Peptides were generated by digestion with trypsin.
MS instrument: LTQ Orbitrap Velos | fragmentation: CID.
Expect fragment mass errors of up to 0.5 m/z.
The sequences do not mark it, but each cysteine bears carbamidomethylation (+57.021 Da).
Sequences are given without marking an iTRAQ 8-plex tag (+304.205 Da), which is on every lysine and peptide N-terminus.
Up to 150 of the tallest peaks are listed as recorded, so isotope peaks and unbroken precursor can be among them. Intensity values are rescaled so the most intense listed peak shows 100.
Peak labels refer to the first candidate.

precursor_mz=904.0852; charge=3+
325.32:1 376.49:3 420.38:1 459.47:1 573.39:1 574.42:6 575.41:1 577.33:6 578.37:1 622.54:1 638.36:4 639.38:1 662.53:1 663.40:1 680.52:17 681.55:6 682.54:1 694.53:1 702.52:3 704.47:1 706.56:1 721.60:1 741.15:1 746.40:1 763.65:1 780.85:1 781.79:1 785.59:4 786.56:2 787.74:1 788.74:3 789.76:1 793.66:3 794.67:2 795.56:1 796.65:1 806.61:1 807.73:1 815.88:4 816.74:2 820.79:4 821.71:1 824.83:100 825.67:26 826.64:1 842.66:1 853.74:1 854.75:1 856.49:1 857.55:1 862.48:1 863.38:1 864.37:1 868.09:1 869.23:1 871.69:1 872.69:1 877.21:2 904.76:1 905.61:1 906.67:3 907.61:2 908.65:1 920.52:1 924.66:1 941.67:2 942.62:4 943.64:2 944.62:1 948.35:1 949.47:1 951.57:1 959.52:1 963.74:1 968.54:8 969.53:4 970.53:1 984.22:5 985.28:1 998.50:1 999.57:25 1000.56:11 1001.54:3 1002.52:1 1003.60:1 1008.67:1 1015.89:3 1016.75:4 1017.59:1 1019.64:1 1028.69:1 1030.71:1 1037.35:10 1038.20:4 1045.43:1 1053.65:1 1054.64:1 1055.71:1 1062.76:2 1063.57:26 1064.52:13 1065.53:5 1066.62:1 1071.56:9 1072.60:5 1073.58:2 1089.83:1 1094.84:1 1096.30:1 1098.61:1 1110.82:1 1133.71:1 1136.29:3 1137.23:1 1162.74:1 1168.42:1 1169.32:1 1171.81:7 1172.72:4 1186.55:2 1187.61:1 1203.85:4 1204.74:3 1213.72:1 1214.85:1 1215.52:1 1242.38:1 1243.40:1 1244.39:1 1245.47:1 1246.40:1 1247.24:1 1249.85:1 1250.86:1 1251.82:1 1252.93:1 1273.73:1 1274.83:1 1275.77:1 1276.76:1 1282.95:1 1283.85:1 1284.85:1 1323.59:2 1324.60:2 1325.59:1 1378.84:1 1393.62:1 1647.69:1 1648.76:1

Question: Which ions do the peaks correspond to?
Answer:
680.52 → y6
942.62 → y8
1071.56 → y9
1186.55 → y10
1323.59 → y11
824.83 → y14²⁺
1037.35 → y17²⁺
638.36 → b3
785.59 → b4
1063.57 → b6
1015.89 → b14²⁺
639.38 → b3+i
681.55 → y6+i
786.56 → b4+i
943.64 → y8+i
1064.52 → b6+i
1072.60 → y9+i
1187.61 → y10+i
1324.60 → y11+i

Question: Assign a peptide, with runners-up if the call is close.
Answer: AM[+15.9949]DFYDPARHDEFDFISGTR
Reliability: confident

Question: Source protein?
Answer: 3'-phosphoadenosine 5'-phosphosulfate synthase 2 (Papss2, F7FL77, Rattus norvegicus), residues 565 to 584 (other genes whose proteins hold it: 1).

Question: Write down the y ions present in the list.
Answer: y6, y8, y9, y10, y11, y14 and y17.

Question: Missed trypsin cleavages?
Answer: Yes: after R9 (1 in all).

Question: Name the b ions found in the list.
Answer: b3, b4, b6 and b14.